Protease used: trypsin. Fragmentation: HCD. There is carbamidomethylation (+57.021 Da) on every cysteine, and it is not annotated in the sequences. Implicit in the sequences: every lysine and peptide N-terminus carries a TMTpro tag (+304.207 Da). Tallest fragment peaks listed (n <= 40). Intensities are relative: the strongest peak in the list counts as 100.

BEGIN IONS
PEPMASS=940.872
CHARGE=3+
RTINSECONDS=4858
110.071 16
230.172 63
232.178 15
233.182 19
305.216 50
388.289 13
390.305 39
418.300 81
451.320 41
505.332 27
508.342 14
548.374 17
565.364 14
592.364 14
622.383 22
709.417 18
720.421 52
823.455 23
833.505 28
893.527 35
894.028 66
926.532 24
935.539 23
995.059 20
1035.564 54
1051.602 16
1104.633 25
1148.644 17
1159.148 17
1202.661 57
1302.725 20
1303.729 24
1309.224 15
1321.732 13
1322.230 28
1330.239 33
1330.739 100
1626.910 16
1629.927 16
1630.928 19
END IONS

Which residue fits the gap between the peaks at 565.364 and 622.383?
The residue mass of glycine (G) is 57.021, which matches the gap of 57.019.

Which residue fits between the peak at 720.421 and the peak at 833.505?
Gap: 113.084 | Match: leucine or isoleucine (L/I) | Residue mass: 113.084

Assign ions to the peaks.
451.320	y1
508.342	y2
565.364	y3
622.383	y4
709.417	y5
823.455	y6
1104.633	y9
1302.725	y11
893.527	y15++
418.300	b1
505.332	b2
592.364	b3
720.421	b4
833.505	b5
1035.564	b7
1148.644	b8
390.305	a1
305.216	intact tag
894.028	y15++ isotope
1303.729	y11 isotope

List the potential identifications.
{"LSSQISDLLTRPTPALNSGGGK": "high, 99%"}

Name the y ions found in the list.
y1, y2, y3, y4, y5, y6, y9, y11 and y15.